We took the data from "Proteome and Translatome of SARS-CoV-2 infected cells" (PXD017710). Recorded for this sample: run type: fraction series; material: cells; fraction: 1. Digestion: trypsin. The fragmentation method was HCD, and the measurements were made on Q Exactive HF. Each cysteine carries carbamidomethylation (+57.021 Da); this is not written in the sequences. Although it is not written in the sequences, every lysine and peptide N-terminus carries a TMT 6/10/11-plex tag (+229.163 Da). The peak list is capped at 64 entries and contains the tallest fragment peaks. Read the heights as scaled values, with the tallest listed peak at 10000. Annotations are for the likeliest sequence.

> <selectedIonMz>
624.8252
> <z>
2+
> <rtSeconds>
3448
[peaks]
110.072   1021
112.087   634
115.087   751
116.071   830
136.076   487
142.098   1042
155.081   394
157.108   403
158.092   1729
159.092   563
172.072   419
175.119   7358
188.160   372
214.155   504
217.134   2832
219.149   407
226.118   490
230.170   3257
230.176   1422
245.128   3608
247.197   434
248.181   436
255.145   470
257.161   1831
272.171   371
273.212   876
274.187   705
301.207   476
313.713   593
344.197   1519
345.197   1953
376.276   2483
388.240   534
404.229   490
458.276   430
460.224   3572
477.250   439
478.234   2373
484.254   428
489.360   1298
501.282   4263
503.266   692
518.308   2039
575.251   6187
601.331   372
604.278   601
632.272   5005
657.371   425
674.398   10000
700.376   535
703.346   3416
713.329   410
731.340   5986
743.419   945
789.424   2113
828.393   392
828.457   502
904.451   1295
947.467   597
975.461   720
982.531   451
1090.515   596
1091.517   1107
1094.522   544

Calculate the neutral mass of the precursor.
1247.636 Da. Working: subtract the proton mass 1.00728 from the m/z, then multiply by 2.

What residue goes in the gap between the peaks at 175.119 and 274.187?
Delta = 99.068; match: valine (V) (residue mass 99.068).

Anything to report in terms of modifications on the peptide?
Yes, the peptide bears deamidation on N3.

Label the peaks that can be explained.
immonium R-NH3 112.087, y1-H2O 157.108, y1-NH3 158.092, y1 175.119, internal PF-CO 217.134, whole tag 230.170, internal PF 245.128, y2-NH3 257.161, y2 274.187, internal VPF 344.197, b1 345.197, y3-NH3 404.229, b2 460.224, y4-NH3 501.282, y4 518.308, b3 575.251, a4 604.278, b4 632.272, y6-NH3 657.371, y6 674.398, a5 703.346, b5-H2O 713.329, b5 731.340, y7 789.424, b6 828.393, y8 904.451, a7 947.467, b7 975.461

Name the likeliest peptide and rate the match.
DDN(+0.98)GVPFVR
Confidence: 99%

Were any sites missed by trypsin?
No site was missed.

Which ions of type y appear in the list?
y1, y2, y4, y6, y7 and y8.

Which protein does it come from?
Fructose-bisphosphate aldolase C (ALDOC, P09972), residues 88 to 96.

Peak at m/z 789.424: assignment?
The peak at m/z 789.424 is assigned to y7, which represents the last 7 residues (NGVPFVR), charge 1+.